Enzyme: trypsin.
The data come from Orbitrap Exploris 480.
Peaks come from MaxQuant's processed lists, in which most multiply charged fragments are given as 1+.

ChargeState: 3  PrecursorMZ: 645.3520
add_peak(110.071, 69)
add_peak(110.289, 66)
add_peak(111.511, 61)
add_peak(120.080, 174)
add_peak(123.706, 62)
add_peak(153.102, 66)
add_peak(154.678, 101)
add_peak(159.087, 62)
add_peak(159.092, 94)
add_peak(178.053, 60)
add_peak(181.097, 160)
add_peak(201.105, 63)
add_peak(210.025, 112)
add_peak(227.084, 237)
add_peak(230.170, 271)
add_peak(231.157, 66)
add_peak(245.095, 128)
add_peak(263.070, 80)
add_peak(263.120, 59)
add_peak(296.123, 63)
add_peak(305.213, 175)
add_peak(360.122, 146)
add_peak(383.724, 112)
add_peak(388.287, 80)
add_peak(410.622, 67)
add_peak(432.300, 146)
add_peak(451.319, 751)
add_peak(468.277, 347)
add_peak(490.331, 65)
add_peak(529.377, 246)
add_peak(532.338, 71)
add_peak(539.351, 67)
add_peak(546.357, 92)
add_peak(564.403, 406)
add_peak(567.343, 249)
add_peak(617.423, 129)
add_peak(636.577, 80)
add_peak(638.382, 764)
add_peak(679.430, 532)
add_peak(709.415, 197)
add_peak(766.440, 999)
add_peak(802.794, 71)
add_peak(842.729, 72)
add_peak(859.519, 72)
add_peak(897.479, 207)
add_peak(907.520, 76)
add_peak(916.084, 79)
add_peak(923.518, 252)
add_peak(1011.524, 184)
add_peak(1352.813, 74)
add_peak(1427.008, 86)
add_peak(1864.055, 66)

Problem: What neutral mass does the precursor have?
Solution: (m/z − 1.00728) × 3 = 1933.034 Da.

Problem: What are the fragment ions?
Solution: 766.44 b5; 638.38 b3; 451.32 y1; 679.43 y3; 564.40 y2; 468.28 b1; 923.52 y5; 567.34 b2; 897.48 b6; 709.42 b4; 1011.52 b7; 305.21 tag ion; 360.12 int. PM[Oxidation]D; 245.10 int. PM[Oxidation]; 263.07 int. M[Oxidation]D; 859.52 y5-CH4SO; 539.35 a2

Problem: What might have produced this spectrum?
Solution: [TMTpro]-YVAAGMNPM[Oxidation]DLK[TMTpro], probability 99%

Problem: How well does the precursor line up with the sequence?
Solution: m/z calculated: 645.3506. Resulting error: +2.2 ppm.

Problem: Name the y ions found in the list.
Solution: y1, y2, y3 and y5.

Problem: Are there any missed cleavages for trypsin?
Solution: It has none.

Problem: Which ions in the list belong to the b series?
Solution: b1, b2, b3, b4, b5, b6 and b7.